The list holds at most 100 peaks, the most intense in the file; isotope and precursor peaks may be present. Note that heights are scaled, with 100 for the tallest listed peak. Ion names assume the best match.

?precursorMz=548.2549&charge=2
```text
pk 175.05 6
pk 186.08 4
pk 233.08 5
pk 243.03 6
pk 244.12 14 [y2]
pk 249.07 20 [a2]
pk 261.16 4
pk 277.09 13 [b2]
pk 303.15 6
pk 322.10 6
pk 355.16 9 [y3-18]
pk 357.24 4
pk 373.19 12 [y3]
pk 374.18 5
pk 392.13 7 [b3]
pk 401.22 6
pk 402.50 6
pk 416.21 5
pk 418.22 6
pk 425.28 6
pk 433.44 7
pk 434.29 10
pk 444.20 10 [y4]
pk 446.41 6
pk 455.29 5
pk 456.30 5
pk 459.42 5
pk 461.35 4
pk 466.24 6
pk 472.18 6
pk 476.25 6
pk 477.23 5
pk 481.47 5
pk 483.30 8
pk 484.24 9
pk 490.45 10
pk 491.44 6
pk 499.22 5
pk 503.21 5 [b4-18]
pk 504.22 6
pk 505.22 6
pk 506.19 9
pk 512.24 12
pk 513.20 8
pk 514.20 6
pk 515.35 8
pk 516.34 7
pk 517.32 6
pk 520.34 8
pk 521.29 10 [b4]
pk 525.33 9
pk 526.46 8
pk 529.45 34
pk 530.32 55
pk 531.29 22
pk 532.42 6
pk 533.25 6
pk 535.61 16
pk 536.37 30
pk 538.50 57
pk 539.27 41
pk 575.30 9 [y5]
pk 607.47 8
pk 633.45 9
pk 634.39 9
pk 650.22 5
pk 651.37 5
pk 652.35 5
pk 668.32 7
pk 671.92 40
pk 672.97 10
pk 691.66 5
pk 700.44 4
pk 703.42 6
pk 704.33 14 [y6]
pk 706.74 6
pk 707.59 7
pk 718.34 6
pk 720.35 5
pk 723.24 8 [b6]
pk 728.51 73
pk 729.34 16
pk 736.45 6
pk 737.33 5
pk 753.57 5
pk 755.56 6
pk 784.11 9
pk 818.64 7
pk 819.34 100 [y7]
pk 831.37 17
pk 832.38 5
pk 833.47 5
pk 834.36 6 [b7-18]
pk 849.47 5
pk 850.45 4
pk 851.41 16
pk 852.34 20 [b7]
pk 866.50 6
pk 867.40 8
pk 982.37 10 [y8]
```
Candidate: LYDEMAEPK
Reliability: 0.99
Monoisotopic mass: 1094.4954 Da | Mass error: -0.2 ppm | Bond coverage: 7 of 8 | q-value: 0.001 | Precursor neutral mass: 1094.495 Da

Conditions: enzyme=trypsin. Instrument: LTQ Orbitrap Velos; fragmentation: CID. Expect fragment mass errors of up to 0.5 m/z.